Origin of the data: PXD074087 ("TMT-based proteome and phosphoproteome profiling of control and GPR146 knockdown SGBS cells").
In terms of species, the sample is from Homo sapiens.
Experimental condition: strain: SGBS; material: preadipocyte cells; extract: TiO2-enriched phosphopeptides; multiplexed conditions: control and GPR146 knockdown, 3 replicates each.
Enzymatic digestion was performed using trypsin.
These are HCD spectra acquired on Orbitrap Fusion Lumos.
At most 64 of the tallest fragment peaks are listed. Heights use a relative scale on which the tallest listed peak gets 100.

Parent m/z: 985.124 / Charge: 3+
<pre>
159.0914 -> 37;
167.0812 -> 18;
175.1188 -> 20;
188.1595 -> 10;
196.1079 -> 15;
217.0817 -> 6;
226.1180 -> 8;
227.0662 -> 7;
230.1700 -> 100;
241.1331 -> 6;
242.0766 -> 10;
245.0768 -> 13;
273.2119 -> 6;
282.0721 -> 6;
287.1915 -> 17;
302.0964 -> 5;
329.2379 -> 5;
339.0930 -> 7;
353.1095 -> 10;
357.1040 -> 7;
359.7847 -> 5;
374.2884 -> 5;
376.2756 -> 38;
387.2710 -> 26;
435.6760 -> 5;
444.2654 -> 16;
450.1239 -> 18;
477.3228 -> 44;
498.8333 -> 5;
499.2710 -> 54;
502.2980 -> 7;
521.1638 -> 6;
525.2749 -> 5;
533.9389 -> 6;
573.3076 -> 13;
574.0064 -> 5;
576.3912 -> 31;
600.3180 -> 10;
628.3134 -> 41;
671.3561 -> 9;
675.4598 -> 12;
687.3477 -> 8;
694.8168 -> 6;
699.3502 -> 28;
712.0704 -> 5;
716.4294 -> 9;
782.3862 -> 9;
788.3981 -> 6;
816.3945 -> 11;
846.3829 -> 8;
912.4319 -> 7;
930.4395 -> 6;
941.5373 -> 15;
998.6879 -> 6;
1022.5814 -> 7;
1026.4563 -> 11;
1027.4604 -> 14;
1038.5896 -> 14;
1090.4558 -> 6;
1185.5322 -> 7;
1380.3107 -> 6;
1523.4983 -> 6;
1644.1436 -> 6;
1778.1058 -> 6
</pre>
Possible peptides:
1. (tmt)-GPDEAMEDGEEGSDDEAEWVVTK(tmt): fairly confident
Calculated mass: 2952.3224 Da | Matched intensity: 48% | Protein's organism: Homo sapiens | Measured neutral mass: 2952.350 Da
What each peak is:
230.1700 tag ion
499.2710 b3
477.3228 y2
628.3134 b4
376.2756 y1
159.0914 imm(W)
576.3912 y3
699.3502 b5
287.1915 b1
675.4598 y4
600.3180 a4
671.3561 a5
302.0964 int EDG